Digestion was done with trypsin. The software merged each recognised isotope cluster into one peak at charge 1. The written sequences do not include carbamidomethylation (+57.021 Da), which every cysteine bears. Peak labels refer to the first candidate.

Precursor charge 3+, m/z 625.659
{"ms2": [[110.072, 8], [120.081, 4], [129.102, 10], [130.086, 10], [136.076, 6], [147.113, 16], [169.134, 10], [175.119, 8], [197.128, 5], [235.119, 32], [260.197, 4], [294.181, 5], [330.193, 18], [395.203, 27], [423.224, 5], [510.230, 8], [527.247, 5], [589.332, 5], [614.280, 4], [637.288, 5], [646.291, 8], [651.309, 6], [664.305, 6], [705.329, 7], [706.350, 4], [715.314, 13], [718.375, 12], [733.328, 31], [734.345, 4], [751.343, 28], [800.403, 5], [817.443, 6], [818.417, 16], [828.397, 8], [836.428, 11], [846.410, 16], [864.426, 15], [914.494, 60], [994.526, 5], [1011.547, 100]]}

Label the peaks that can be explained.
147.113 y1 | 260.197 y2 | 589.332 y5 | 718.375 y6 | 817.443 y7 | 914.494 y8 | 1011.547 y9 | 235.119 b2 | 664.305 b6 | 751.343 b7 | 864.426 b8 | 129.102 y1-H2O | 130.086 y1-NH3 | 994.526 y9-NH3 | 330.193 b3-H2O | 646.291 b6-H2O | 733.328 b7-H2O | 846.410 b8-H2O | 836.428 a8 | 169.134 internal-PV-CO | 197.128 internal-PV | 294.181 internal-PPV | 423.224 internal-PPVE | 527.247 internal-PLNSD | 614.280 internal-PLNSDS | 651.309 internal-PPVENN | 110.072 immonium H

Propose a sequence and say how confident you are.
  HPLNSDSIPPVENNTIK | 99%

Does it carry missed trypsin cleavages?
There are none.

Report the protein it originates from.
SFRICE_024677 (SFRICE_024677, A0A2H1X3W3, Spodoptera frugiperda), residues 1466 to 1482; it is shared, with other genes numbering 1.